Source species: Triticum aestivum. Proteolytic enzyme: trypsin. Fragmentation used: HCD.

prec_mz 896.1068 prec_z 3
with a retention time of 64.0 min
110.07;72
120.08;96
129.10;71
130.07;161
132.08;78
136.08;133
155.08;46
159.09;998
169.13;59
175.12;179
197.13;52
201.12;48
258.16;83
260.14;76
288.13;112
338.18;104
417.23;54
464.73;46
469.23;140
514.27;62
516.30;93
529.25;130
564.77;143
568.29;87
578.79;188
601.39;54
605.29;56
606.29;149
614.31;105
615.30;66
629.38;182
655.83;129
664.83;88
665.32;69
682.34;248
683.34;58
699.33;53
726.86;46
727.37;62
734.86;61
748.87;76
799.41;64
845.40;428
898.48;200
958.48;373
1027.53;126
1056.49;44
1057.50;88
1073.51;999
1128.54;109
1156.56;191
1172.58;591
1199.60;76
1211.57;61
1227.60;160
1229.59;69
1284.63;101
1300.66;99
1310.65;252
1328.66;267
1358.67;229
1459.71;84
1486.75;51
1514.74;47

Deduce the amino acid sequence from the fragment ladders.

The precursor ion at m/z 896.1068 carries charge 3+, so its neutral mass is 2685.299 Da.

For the y series, read from the C-terminus and start from water plus a proton (19.018):
y1 175.12: +156.10 = R
y2 338.18: +163.06 = Y
y3 469.23: +131.05 = M
y4 568.29: +99.06 = V
y5 682.34: +114.05 = N
y6 845.40: +163.06 = Y
y7 958.48: +113.08 = L/I
y8 1073.51: +115.03 = D
y9 1172.58: +99.07 = V
y10 1358.67: +186.09 = W
y11 1459.71: +101.04 = T
Remaining mass between the last y ion and MH+: 1226.60 = a stretch of undetermined residues

b series read N-terminus first; origin at a proton (1.007):
b2 197.13: +196.12 = a gap consistent with P + V
b4 516.30: +319.17 = a gap consistent with R + Y
b5 629.38: +113.08 = L/I
b ion 898.48: +269.10 = a stretch of undetermined residues
b ion 1027.53: +129.05 = E
b ion 1156.56: +129.03 = E
b ion 1227.60: +71.04 = A
b ion 1328.66: +101.06 = T
b ion 1514.74: +186.08 = W

That gives {196.12}{319.17}L{269.10}EEATWVDLYNVMYR; these steps do not settle the rest. Read L as L or I.

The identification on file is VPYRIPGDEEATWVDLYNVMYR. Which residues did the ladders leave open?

VP accounts for the 196.12 gap (calc. 196.121).
YR accounts for the 319.17 gap (calc. 319.164).
PGD accounts for the 269.10 gap (calc. 269.101).
The whole peptide comes to 2685.290 Da, against 2685.299 measured.

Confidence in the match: 0.99
Marked peaks:
- Y immonium, 136.08
- int. PG, 155.08
- W immonium, 159.09
- a2, 169.13
- y1, 175.12
- b2, 197.13
- int. TW-CO, 260.14
- int. TW, 288.13
- y2, 338.18
- int. PYR, 417.23
- y3, 469.23
- b9(2+), 514.27
- b4, 516.30
- y4, 568.29
- b10(2+), 578.79
- a5, 601.39
- b11-H2O(2+), 605.29
- b11(2+), 614.31
- b5, 629.38
- b12-H2O(2+), 655.83
- b12(2+), 664.83
- y5, 682.34
- b13-H2O(2+), 748.87
- y6, 845.40
- b8, 898.48
- y7, 958.48
- b9, 1027.53
- y8-NH3, 1056.49
- y8, 1073.51
- b10, 1156.56
- y9, 1172.58
- a11, 1199.60
- b11, 1227.60
- a12, 1300.66
- b12-H2O, 1310.65
- b12, 1328.66
- y10, 1358.67
- y11, 1459.71
- a13, 1486.75
- b13, 1514.74